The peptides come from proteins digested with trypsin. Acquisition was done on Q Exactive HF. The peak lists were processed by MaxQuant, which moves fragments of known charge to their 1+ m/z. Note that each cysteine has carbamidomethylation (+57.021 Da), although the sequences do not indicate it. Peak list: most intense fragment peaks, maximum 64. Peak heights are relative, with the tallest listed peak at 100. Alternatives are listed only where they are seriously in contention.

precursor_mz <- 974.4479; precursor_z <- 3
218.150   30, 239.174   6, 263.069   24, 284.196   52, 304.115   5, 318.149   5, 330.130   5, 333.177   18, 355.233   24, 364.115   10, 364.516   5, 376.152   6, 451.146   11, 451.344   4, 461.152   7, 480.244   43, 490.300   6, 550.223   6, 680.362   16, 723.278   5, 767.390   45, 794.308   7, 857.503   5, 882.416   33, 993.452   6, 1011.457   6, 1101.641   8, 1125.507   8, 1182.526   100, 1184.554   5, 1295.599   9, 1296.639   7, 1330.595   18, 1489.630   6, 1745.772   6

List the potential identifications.
#1 GILAYTEDDVVSTDM(ox)IGNEN(deam)SSIFDAK, probability 0.99

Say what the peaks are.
{"y2": 218.15, "y3": 333.18, "y4": 480.24, "y6": 680.36, "y7": 767.39, "y8": 882.42, "y9": 1011.46, "y10": 1125.51, "y11": 1182.53, "y12": 1295.60, "y16": 1745.77, "b3": 284.20, "b4": 355.23, "y9-18": 993.45, "DM(ox) internal": 263.07, "STD internal": 304.12, "M(ox)IG internal": 318.15, "DDV internal": 330.13, "TDM(ox) internal": 364.12, "DM(ox)I internal": 376.15, "STDM(ox) internal": 451.15, "TEDD internal": 461.15}

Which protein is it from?
Glyceraldehyde-3-phosphate dehydrogenase (BJF96_g223, A0A2J8EG89), residues 272 to 298.

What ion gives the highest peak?
The m/z 1182.526 peak is y11, meaning the last 11 residues (GNENSSIFDAK), charge 1+.